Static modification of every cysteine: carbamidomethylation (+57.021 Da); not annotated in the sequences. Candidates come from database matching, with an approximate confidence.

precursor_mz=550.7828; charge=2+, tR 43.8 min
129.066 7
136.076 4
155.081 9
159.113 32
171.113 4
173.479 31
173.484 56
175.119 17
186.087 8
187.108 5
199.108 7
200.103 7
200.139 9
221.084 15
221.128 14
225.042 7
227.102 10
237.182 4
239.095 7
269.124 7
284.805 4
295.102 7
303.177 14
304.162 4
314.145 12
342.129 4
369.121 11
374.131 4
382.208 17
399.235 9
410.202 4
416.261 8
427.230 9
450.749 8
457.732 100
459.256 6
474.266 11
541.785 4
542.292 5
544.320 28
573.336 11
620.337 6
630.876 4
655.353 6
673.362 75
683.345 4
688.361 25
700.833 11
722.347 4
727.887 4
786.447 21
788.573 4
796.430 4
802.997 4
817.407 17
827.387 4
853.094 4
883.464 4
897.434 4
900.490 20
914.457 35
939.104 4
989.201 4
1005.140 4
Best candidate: SVPEDVAVER
Conf.: 0.99
Formula: C46H77N13O18 | Theoretical neutral mass: 1099.5510 Da | Error: +0.1 ppm | Bond coverage: 7 of 9 | Source protein: Guanylate kinase 1 (CHLRE_08g377350v5, A0A2K3DHS7) | Organism: Chlamydomonas reinhardtii | Observed mass: 1099.551 Da | Order not shown by the fragments: S1-V2, A7-V8
Identified fragments: y1 (175.119), y2 (304.162), y4 (474.266), y5 (573.336), y6 (688.361), y7 (817.407), y8 (914.457), y8++ (457.732), b2 (187.108), y8-NH3 (897.434), a2 (159.113), int(PED) (342.129)

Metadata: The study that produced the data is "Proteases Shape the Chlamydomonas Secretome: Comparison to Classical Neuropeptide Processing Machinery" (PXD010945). The sample derives from Chlamydomonas reinhardtii. Sample conditions: material: soluble secretome of mating gametes; extract: SDS-PAGE gel slice, tryptic digest. Protein digestion was performed with trypsin. Fragmentation by HCD; spectra measured on Orbitrap Fusion.